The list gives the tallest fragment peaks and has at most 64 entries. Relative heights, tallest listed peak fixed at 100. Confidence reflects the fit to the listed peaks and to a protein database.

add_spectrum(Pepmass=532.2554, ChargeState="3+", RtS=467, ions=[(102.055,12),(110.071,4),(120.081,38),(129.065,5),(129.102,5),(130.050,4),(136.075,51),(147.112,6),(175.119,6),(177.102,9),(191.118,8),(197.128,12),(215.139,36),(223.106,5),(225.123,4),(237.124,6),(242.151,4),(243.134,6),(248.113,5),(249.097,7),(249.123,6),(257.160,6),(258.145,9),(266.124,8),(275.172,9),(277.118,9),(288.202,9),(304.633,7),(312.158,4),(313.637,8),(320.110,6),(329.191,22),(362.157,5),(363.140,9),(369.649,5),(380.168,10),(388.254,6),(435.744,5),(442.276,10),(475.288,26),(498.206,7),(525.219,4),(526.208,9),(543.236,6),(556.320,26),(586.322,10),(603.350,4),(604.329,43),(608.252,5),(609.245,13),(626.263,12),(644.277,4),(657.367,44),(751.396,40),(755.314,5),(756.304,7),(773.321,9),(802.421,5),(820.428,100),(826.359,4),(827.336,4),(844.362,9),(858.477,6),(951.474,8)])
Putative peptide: QHNYTEAFESLQK - 0.99
PTMs: none
Precursor error: +1.3 ppm
Order not fixed by the main ion series: Q1-H2
Fragment ions: 102.055 immonium E, 110.071 immonium H, 120.081 immonium F, 129.102 y1-H2O, 136.075 immonium Y, 147.112 y1, 242.151 internal-LQ, 248.113 b2-H2O, 249.097 b2-NH3, 249.123 internal-FE-CO, 257.160 y2-H2O, 258.145 y2-NH3, 266.124 b2, 275.172 y2, 277.118 internal-FE, 313.637 b5-H2O 2+, 362.157 b3-H2O, 363.140 b3-NH3, 380.168 b3, 388.254 y3, 475.288 y4, 525.219 b4-H2O, 526.208 b4-NH3, 543.236 b4, 586.322 y5-H2O, 604.329 y5, 626.263 b5-H2O, 644.277 b5, 751.396 y6, 755.314 b6-H2O, 756.304 b6-NH3, 773.321 b6, 827.336 b7-NH3, 844.362 b7, 951.474 y8

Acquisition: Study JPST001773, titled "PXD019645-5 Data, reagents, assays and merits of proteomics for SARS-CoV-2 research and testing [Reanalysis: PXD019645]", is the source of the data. The protease here was trypsin. Instrument for these spectra: Orbitrap Fusion Lumos.